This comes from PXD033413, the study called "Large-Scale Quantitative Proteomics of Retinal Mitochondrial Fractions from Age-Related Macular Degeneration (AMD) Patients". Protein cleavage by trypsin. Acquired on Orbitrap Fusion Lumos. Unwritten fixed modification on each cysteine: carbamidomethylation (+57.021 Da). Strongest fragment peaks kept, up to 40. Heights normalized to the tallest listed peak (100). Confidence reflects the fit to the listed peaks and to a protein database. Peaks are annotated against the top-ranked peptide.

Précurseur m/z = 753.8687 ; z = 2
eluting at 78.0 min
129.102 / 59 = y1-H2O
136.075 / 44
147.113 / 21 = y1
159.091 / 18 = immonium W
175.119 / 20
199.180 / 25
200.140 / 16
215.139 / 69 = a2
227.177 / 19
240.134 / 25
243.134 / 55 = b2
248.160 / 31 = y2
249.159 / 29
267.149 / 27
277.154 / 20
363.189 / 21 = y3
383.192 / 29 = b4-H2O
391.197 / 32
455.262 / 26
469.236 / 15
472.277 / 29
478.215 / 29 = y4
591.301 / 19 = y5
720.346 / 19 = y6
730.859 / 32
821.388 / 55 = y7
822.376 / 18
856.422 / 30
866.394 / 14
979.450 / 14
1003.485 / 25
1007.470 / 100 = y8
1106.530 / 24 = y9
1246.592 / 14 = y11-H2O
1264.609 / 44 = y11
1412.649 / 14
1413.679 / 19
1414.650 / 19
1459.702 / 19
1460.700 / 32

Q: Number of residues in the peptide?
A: 13 amino acid residues.

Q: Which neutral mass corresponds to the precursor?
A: Computed: 1505.723 Da. Method: (m/z − 1.00728) × 2.

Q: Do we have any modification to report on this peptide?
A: Negative.

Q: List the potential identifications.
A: LEGTVWTEIDDTK
P(correct): 0.99

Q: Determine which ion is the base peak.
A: m/z 1007.470 represents y8, namely the last 8 residues (WTEIDDTK), charge 1+.

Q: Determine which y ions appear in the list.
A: y1, y2, y3, y4, y5, y6, y7, y8, y9 and y11.

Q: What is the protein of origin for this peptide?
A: Disheveled-associated activator of morphogenesis 1 (DAAM1, Q9Y4D1), residues 623 to 635.

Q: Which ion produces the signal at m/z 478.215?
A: mz=478.215; ion=y4; description=the last 4 residues (DDTK), charge 1+